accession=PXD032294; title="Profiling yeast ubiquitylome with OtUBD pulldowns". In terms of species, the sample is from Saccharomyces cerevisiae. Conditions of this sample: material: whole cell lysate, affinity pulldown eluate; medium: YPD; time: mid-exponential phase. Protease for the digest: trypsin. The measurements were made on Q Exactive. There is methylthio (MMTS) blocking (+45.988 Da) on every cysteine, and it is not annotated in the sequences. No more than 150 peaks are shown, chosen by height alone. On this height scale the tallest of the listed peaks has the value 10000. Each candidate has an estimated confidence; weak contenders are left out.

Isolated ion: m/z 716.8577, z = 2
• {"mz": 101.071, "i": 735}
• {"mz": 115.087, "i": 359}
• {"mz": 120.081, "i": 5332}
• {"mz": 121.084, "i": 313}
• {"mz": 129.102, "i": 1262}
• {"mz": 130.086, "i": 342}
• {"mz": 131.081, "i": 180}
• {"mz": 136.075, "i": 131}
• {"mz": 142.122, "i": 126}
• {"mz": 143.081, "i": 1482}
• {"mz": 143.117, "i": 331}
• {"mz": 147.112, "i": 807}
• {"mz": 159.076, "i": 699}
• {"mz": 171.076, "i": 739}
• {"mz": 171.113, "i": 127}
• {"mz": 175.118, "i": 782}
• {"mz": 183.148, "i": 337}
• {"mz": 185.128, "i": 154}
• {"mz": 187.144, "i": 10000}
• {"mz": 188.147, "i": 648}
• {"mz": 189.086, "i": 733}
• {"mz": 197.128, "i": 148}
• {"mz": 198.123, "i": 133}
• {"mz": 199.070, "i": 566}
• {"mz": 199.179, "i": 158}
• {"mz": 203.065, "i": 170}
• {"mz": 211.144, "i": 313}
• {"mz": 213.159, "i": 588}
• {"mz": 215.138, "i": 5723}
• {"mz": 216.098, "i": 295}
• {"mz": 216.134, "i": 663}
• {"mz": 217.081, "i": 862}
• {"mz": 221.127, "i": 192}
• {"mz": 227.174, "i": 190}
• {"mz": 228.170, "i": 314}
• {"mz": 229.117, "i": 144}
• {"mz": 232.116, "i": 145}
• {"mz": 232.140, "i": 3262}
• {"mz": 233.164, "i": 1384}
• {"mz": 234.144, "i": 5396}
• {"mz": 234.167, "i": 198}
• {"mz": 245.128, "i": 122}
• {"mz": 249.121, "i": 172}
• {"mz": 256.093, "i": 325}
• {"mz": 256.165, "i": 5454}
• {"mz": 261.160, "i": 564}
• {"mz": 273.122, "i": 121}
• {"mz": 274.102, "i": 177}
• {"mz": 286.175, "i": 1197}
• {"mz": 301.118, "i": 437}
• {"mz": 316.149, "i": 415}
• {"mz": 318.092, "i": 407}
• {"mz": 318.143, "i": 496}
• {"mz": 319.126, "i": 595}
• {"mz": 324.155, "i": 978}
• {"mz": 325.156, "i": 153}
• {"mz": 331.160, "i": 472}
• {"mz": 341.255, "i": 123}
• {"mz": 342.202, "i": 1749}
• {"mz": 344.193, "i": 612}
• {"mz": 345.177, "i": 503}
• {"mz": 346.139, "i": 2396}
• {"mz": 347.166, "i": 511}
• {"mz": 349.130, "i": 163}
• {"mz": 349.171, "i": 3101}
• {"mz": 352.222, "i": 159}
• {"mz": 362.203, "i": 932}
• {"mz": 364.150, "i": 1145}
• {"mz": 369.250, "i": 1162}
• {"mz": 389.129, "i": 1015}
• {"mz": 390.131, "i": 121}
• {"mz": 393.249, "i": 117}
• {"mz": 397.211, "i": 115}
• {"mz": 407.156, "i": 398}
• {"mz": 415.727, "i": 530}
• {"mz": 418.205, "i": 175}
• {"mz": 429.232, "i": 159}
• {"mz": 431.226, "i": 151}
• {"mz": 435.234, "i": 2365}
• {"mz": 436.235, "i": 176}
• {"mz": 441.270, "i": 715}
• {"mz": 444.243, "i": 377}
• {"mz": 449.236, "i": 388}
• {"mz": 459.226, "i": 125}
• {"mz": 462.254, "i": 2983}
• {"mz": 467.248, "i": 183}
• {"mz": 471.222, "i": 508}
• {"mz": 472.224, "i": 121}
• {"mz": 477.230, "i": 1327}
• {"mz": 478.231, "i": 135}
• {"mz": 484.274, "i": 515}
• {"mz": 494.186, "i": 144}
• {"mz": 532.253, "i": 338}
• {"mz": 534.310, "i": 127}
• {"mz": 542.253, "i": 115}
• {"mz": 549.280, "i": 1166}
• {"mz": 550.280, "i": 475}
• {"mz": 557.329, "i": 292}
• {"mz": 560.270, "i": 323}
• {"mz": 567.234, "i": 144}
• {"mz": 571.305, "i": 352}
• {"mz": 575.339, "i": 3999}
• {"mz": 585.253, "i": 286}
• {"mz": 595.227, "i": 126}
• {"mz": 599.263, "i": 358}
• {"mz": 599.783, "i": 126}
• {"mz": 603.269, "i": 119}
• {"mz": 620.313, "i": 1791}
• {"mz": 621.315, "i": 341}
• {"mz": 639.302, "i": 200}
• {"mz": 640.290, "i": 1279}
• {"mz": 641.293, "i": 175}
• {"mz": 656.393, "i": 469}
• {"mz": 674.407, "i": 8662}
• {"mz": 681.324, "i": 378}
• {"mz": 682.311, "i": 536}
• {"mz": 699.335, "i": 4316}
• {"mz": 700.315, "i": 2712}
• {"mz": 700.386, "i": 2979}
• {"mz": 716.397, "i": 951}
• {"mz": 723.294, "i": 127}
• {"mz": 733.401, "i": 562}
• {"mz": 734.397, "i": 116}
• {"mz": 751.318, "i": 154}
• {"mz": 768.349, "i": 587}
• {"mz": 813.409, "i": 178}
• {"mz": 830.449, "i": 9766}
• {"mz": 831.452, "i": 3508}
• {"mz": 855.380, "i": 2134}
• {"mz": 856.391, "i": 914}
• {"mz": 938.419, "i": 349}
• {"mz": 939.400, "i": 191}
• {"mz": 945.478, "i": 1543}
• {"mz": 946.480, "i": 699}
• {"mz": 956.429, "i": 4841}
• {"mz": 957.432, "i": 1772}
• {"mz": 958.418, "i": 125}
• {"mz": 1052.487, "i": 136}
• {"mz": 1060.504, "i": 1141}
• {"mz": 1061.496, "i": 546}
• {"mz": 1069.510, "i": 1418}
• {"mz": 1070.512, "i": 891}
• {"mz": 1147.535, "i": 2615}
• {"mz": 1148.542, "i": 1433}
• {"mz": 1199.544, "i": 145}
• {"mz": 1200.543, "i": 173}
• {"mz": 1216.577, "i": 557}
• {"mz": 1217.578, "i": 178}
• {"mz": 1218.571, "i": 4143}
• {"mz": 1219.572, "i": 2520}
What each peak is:
mz,ion
175.118,y1+
435.234,y3+
549.280,y4+
620.313,y5+
733.401,y6+
830.449,y7+
415.727,y7++
945.478,y8+
1060.504,y9+
1147.535,y10+
1218.571,y11+
215.138,b2+
286.175,b3+
700.315,b7+
418.205,y3-NH3+
532.253,y4-NH3+
197.128,b2-H2O+
585.253,b6-H2O+
187.144,a2+
256.093,internal ASD-H2O
274.102,internal ASD
318.092,internal SDD
389.129,internal ASDD
136.075,imm. Y
188.147,a2+ 13C
390.131,internal ASDD 13C
436.235,y3+ 13C
550.280,y4+ 13C
621.315,y5+ 13C
831.452,y7+ 13C
946.480,y8+ 13C
1148.542,y10+ 13C
1219.572,y11+ 13C
Peptide call: TLASDDPIANPYR
Probability correct: 99%
Error: +1.0 ppm | Matched intensity: 37% | Cleavages seen: 10 of 12 | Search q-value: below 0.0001 | Protein match: Ubiquitin-conjugating enzyme E2-21 kDa (PEX4, P29340) | Position in protein: 32-44 | Precursor neutral mass: 1431.701 Da